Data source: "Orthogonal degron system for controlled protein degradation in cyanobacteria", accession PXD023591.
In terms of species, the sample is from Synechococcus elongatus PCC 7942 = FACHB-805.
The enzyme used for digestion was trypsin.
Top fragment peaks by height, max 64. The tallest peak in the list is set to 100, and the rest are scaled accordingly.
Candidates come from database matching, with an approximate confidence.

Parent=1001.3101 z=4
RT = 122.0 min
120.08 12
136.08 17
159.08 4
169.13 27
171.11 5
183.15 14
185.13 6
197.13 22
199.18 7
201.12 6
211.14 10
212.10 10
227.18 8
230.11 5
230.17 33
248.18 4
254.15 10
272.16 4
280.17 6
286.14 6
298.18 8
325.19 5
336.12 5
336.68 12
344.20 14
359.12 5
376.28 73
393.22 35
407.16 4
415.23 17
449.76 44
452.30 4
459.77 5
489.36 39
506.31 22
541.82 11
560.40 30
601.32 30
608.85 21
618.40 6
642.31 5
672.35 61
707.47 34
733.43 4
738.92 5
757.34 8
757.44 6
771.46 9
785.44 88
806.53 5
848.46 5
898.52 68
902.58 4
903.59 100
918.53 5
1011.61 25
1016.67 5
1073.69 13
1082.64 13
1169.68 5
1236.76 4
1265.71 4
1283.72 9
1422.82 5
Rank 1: (tmt)-AGGADAILIASNPLSTQDDVAASLVADYGIPVFAIK(tmt) [good]
PTMs: a TMT 6/10/11-plex tag on the N-terminus and a TMT 6/10/11-plex tag on K36; Molecular formula: C175[13C]8H295N41[15N]2O56; Mass error: +8.6 ppm; Matched intensity: 82%; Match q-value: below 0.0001; From protein: Adenosylhomocysteinase (ahcY, Q31QL9); Residues: 73-108; Measured neutral mass: 4001.211 Da
Assignments: {"120.08": "F immonium", "136.08": "Y immonium", "159.08": "internal AS", "169.13": "internal PV-CO", "171.11": "internal VA", "183.15": "internal PL-CO", "185.13": "internal AI", "197.13": "internal PV", "199.18": "internal IL-CO", "201.12": "internal LS", "211.14": "internal PL", "212.10": "internal NP", "227.18": "internal IL", "230.11": "internal TQ", "230.17": "whole tag", "254.15": "internal IAS-H2O", "272.16": "internal IAS", "280.17": "internal PLS-H2O", "286.14": "internal DVA", "298.18": "internal PLS", "325.19": "internal NPL", "336.12": "internal DYG", "344.20": "internal PVF", "359.12": "internal QDD", "376.28": "y1+", "407.16": "internal ADYG", "415.23": "internal PVFA", "452.30": "y6++", "489.36": "y2+", "560.40": "y3+", "601.32": "b5+", "642.31": "internal PLSTQD", "672.35": "b6+", "707.47": "y4+", "757.44": "a7+", "785.44": "b7+", "806.53": "y5+", "898.52": "b8+", "903.59": "y6+", "1011.61": "b9+", "1016.67": "y7+", "1073.69": "y8+", "1082.64": "b10+", "1169.68": "b11+", "1236.76": "y9+", "1265.71": "b12-H2O+", "1283.72": "b12+", "1422.82": "y11+"}